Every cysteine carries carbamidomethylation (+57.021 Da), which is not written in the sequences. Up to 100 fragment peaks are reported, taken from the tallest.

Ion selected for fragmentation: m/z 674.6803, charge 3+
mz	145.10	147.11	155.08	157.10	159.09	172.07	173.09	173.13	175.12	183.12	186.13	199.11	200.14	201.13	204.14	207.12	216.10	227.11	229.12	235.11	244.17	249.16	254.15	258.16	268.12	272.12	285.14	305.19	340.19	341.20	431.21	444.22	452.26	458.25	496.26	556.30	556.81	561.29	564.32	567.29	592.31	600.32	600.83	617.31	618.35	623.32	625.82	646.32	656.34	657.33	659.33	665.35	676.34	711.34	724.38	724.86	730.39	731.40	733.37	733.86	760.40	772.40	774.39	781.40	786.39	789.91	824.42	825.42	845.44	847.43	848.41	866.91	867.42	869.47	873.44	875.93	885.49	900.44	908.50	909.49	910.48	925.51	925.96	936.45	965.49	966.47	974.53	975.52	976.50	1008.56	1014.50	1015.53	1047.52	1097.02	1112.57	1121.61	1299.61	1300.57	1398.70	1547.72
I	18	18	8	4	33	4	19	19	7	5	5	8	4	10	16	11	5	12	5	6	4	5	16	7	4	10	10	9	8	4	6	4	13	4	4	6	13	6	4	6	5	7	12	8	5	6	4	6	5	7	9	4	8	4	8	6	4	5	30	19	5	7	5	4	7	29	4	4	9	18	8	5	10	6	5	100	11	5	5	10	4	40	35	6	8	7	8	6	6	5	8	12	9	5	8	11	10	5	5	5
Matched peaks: 147.11 y1+ +K, 204.14 y2+ +G, 305.19 y3+ +T, 452.26 y4+ +F, 567.29 y5+ +D, 965.49 y9+, 1121.61 y10+ +R, 561.29 y10++, 625.82 y11++ +E, 676.34 y12++ +T, 733.37 y13++ +N, 789.91 y14++ +I, 847.43 y15++ +D, 875.93 y16++ +G, 173.09 b2+ +AT, 444.22 b5+ +VGD, 772.40 b8+ +INT, 186.13 y2-H2O+, 617.31 y11-NH3++, 724.86 y13-NH3++, 781.40 y14-NH3++, 867.42 y16-NH3++, 155.08 b2-H2O+, 254.15 b3-H2O+, 145.10 a2+, 244.17 a3+
Leading candidate: ATVGDINTERPGMLDFTGK
ID confidence: very strong, 99%
PTMs: none
Mass error: +15.0 ppm
Share of listed intensity explained: 39%
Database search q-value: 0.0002
Source protein: Acyl-CoA-binding protein (DBI, P07108)
Location: 35-53
Organism: Homo sapiens
Measured neutral mass: 2021.019 Da
Stretches of unproven order: A1-T2, P11-L14

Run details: Organism: Homo sapiens. Sample details: strain: HK-2; material: cells; treatment: sodium oxalate. The proteins underwent trypsin digestion. Setup: Q Exactive, HCD.